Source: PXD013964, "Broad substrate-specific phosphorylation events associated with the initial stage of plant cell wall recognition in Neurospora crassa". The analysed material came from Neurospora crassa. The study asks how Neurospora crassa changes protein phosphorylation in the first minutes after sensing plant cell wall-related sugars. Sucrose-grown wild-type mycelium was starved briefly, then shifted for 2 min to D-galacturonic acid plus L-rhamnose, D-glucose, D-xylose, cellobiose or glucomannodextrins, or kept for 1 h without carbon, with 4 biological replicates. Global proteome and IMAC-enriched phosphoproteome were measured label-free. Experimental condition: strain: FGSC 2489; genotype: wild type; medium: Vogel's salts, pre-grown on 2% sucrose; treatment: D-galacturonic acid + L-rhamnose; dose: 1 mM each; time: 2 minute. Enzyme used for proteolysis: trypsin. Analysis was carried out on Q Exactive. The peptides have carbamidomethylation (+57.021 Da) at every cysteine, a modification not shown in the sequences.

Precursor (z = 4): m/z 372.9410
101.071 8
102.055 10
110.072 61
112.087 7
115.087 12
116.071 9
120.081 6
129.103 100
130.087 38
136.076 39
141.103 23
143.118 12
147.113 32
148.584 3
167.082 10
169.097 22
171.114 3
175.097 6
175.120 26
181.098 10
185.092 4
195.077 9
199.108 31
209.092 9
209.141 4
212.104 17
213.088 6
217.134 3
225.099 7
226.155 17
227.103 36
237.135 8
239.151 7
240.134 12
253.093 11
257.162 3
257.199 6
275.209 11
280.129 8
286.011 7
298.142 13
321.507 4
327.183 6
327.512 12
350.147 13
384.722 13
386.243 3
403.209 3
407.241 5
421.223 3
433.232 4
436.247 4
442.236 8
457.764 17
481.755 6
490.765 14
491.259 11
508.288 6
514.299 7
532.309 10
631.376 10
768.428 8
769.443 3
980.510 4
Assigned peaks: [(147.113, "y1"), (275.209, "y2"), (532.309, "y4"), (631.376, "y5"), (768.428, "y6"), (384.722, "y6++"), (442.236, "y7++"), (980.510, "y8"), (490.765, "y8++"), (327.512, "y8+++"), (169.097, "b2"), (298.142, "b3"), (129.103, "y1-H2O"), (130.087, "y1-NH3"), (257.199, "y2-H2O"), (386.243, "y3-NH3"), (514.299, "y4-H2O"), (433.232, "y7-H2O++"), (481.755, "y8-H2O++"), (280.129, "b3-H2O"), (141.103, "a2"), (350.147, "int PDH"), (101.071, "Imm-Q"), (102.055, "Imm-E"), (110.072, "Imm-H")]
Match: APEPNPDHVEQKK, secure
Mods: none
Molecular formula: C64H101N19O22
Precursor error: -1.3 ppm
Intensity explained: 53%
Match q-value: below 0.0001
Protein match: Cell division control protein Cdc48 (NCU00018, U9W4Q2)
Position in protein: 2-14
Organism: Neurospora crassa
Measured neutral mass: 1487.735 Da
Stretches of unproven order: A1-P2, P4-N5, E10-Q11